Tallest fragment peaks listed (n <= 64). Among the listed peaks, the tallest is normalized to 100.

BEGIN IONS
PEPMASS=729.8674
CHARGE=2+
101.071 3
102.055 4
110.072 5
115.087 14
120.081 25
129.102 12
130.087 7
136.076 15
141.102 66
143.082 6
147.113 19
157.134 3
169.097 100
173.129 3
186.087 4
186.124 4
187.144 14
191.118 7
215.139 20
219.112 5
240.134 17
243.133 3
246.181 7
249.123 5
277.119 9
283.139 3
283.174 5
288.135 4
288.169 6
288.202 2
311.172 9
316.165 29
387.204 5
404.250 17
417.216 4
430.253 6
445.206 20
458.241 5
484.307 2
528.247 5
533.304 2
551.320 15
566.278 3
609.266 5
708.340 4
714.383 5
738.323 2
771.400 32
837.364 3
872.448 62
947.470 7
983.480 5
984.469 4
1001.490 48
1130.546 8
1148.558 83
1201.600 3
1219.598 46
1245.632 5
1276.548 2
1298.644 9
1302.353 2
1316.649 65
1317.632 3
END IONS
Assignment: AAPAFETGYFGTVK
Probability: 99%
PTMs: none; Molecular formula: C69H99N15O20; Monoisotopic mass: 1457.7191 Da; Precursor error: +0.8 ppm; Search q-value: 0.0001; From protein: Annexin (anxa1c, Q804H0); Organism: Danio rerio; Measured neutral mass: 1457.720 Da; Order taken from the database: G11-T12
Annotated peaks: 102.055 imm. E | 115.087 a2 | 120.081 imm. F | 129.102 y1-H2O | 130.087 y1-NH3 | 136.076 imm. Y | 141.102 internal AP-CO | 143.082 b2 | 147.113 y1 | 169.097 internal AP | 191.118 internal AF-CO | 219.112 internal AF | 240.134 b3 | 246.181 y2 | 249.123 internal FE-CO | 277.119 internal FE | 283.174 a4 | 311.172 b4 | 316.165 internal PAF | 387.204 internal APAF | 404.250 y4 | 445.206 internal PAFE | 458.241 b5 | 533.304 y5-H2O | 551.320 y5 | 566.278 y10-NH3²⁺ | 714.383 y6 | 771.400 y7 | 872.448 y8 | 983.480 y9-H2O | 984.469 y9-NH3 | 1001.490 y9 | 1130.546 y10-H2O | 1148.558 y10 | 1201.600 y11-H2O | 1219.598 y11 | 1298.644 y12-H2O | 1316.649 y12

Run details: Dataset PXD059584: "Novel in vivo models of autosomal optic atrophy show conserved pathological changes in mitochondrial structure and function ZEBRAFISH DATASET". The sample derives from Danio rerio. Experimental condition: material: larval heads. Enzyme used for proteolysis: trypsin. The peptides were measured on Q Exactive. Fragment peaks have been charge-reduced to 1+ wherever their charge could be determined.